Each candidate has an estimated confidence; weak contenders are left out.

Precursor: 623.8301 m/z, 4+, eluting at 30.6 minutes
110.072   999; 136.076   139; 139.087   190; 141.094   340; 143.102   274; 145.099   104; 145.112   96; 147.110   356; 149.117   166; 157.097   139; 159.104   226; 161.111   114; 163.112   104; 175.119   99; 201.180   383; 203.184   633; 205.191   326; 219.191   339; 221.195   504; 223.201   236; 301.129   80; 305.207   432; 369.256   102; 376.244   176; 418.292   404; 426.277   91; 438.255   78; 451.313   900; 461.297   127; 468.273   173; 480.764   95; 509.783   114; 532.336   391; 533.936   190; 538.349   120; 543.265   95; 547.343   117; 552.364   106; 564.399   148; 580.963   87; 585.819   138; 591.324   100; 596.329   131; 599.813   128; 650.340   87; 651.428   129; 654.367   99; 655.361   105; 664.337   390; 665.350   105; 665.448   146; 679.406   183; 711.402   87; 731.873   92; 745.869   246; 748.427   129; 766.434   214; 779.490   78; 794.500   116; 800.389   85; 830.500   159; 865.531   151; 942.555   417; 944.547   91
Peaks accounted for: 110.072 = H immonium | 451.313 = y1 | 418.292 = b1 | 532.336 = b2 | 664.337 = b9++ | 745.869 = b10++ | 766.434 = b4 | 679.406 = b3 | 865.531 = y5 | 564.399 = y2 | 665.448 = y3 | 136.076 = Y immonium | 748.427 = b4-H2O | 599.813 = b8++ | 794.500 = y4 | 480.764 = b6++ | 543.265 = b11+++
Candidate sequences:
- [iTRAQ8plex]-LNFSHGTHEYHAETIK[iTRAQ8plex], probability 99%
Elemental formula: C98[13C]14H170N30[15N]2O32
Monoisotopic mass: 2491.3069 Da
Precursor mass error: -6.3 ppm
Cleavages seen: 13 of 15
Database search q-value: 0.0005
Source protein: Pyruvate kinase (PKM, A0A0B8S031)
Residues: 74-89
Protein's organism: Sus scrofa
Stretches of unproven order: H5-G6, T7-H8

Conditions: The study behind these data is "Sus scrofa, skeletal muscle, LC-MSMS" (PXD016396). Species sampled: Sus scrofa domesticus. Muscle lysed in SDS/urea buffer with PMSF, reduced with TCEP, alkylated with iodoacetamide, trypsin digested, iTRAQ 8-plex labelled, pooled and fractionated; nano-LC-MS/MS on an Orbitrap instrument. Sample conditions: run type: fraction series; strain: Duroc x Landrace x Large White crossbred; material: longissimus dorsi skeletal muscle; multiplexed diets: control (1.31% lysine), lysine deficiency (0.83% lysine), lysine rescue, pooled reference; fraction: 14. enzyme=trypsin. Recorded with HCD fragmentation (instrument: Orbitrap Fusion).